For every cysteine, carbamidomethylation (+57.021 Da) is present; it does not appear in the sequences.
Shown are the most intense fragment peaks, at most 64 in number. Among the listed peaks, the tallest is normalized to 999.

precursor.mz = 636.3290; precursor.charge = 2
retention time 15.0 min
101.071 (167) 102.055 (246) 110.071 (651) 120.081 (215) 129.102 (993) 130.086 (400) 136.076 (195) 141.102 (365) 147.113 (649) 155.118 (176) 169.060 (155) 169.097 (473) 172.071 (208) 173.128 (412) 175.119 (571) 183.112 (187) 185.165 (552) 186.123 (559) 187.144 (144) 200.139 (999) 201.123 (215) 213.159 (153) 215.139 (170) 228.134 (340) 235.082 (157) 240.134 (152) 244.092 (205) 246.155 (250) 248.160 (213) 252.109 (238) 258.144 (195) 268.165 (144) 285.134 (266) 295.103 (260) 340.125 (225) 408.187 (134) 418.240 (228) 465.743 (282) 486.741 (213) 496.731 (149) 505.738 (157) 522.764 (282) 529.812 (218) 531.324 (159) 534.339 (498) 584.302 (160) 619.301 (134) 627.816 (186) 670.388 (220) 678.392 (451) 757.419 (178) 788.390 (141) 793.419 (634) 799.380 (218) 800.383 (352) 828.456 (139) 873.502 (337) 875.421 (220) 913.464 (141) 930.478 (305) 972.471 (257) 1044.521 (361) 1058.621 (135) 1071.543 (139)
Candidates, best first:
1. TVNEASPIVDAR, probability 90%
Mods: none; Formula: C53H90N16O20; Mass error: -6.5 ppm; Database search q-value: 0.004; Protein: Type II secretion system protein E (Cthe_1339, A3DF42); Position in protein: 126-137; Precursor neutral mass: 1270.643 Da
Peak identities: 102.055 (imm(E)), 173.128 (a2), 175.119 (y1), 183.112 (b2-H2O), 201.123 (b2), 246.155 (y2), 627.816 (precursor-NH3 2+), 670.388 (y6), 757.419 (y7), 828.456 (y8), 1071.543 (y10)

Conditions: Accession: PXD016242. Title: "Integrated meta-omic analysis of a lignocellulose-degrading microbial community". Proteins were subjected to digestion with trypsin. MS instrument: Q Exactive | fragmentation: HCD.